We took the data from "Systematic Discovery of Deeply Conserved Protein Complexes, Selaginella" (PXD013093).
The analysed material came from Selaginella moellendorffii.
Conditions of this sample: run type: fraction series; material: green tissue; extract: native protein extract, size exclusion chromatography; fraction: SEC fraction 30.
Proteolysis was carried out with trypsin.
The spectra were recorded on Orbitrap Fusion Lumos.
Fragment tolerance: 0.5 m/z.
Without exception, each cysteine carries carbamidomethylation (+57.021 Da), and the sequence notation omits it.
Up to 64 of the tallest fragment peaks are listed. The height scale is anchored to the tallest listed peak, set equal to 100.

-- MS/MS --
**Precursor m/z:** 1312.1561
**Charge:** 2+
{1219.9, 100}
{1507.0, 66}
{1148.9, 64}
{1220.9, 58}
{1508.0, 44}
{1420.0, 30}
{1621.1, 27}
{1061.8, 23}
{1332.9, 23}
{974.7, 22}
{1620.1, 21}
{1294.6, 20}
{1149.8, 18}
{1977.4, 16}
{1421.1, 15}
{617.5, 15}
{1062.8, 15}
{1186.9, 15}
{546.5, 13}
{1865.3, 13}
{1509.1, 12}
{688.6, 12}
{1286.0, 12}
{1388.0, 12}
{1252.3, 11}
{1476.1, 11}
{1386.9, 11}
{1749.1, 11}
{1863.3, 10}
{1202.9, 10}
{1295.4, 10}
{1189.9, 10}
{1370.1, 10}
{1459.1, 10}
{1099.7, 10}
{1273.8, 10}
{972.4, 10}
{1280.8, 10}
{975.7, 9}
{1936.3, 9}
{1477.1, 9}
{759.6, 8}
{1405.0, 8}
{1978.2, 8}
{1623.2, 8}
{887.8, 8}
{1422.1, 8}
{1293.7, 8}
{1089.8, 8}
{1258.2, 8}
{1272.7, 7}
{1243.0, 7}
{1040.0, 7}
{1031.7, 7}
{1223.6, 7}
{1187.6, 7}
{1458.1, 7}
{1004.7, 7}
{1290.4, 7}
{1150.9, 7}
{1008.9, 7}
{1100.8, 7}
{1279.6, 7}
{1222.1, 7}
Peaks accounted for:
y5: 617.5
y6: 688.6
y7: 759.6
y8: 887.8
y9: 974.7
y10: 1061.8
y11: 1148.9
y12: 1219.9
y13: 1332.9
y14: 1420.0
y15: 1507.0
y16: 1620.1
y17: 1749.1
y18: 1863.3
y19: 1977.4
y20(2+): 1040.0
b9: 1004.7
b13: 1405.0
b14: 1476.1
b19: 1936.3
y12-17: 1202.9
b10-18: 1099.7
b11-18: 1186.9
b11-17: 1187.6
b12-18: 1273.8
b13-18: 1386.9
b14-18: 1458.1
a10: 1089.8
y4 or b5: 546.5
y9 M+1: 975.7
y10 M+1: 1062.8
y11 M+1: 1149.8
y12 M+1: 1220.9
y14 M+1: 1421.1
b14 M+1: 1477.1
y15 M+1: 1508.0
y19 M+1: 1978.2
Candidate: M(+15.99)LVSVTNNEISSIASSSQAAANWVK
Posterior probability: 99%
Mods: oxidation on M1
Formula: C111H183N31O40S
Bond coverage: 16 of 24
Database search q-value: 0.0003
Source protein: Glucan endo-1,3-beta-D-glucosidase (SELMODRAFT_233178, D8S5L2)
Protein's organism: Selaginella moellendorffii
Order not shown by the fragments: M1-V5, A21-K25